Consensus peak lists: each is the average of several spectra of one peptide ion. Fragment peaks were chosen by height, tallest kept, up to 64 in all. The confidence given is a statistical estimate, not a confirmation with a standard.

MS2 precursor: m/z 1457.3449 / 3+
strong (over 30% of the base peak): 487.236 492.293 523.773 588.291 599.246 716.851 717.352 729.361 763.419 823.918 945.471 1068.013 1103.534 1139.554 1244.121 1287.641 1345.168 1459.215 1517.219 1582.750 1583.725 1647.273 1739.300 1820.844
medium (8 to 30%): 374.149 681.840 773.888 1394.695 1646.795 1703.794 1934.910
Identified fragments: 492.29 is y_4; 763.42 is y_6 +RD; 523.77 is y_9++ +PAD; 588.29 is y_10++ +E; 716.85 is y_12++ +AW; 823.92 is y_14++ +TI; 945.47 is y_16++ +GW; 1068.01 is y_18++ +NM; 1103.53 is y_19++ +A; 1244.12 is y_22++ +PLA; 1287.64 is y_23++ +S; 1394.70 is y_25++ +TI; 1459.22 is y_26++ +E; 1739.30 is y_31++; 1820.84 is y_32++ +Y; 1934.91 is y_34++ +N(+0.98)L; 599.25 is b_6-H2O; 374.15 is internal ANMG; 717.35 is y_12++ isotope
Leading candidate: LEAGMN(+0.98)LYGQEMDETISPLAANMGWTIAWEPADRDFIGR
Assignment confidence: 0.90
Formula: C192H289N49O62S3; Calculated mass: 4369.0130 Da; Share of listed intensity explained: 71%; Bond coverage: 16 of 38

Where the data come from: Taxon: Escherichia coli. Fragmentation used: HCD.